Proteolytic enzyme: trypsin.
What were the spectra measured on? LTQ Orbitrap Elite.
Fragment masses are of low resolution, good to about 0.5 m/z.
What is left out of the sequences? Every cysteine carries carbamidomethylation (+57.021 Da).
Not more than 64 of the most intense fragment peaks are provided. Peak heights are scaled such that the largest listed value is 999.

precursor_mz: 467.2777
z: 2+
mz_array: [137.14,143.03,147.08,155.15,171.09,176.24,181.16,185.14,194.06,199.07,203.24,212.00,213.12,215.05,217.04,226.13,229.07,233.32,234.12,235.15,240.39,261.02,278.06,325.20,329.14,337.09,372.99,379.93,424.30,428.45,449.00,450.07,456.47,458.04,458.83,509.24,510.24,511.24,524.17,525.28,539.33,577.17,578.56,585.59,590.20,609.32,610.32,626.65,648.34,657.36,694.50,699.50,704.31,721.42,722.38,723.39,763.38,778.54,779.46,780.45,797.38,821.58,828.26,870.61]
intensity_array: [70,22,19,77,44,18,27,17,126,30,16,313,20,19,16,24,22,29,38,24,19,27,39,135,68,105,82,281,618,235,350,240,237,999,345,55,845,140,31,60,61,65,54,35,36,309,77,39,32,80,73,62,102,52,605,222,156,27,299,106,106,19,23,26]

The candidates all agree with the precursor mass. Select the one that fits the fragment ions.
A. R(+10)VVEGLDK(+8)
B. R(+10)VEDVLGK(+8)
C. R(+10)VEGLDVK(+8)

B. b and y ions matched to peaks: 2 for A, 9 for B and 4 for C.

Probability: 99%
What each peak is: 137.14 (y1-18) | 155.15 (y1) | 194.06 (y2-18) | 212.00 (y2) | 325.20 (y3) | 424.30 (y4) | 458.04 (parent-18(2+)) | 510.24 (b4) | 511.24 (b4 13C) | 539.33 (y5) | 609.32 (b5) | 610.32 (b5 13C) | 704.31 (b6-18) | 722.38 (b6) | 723.39 (b6 13C) | 779.46 (b7) | 780.45 (b7 13C)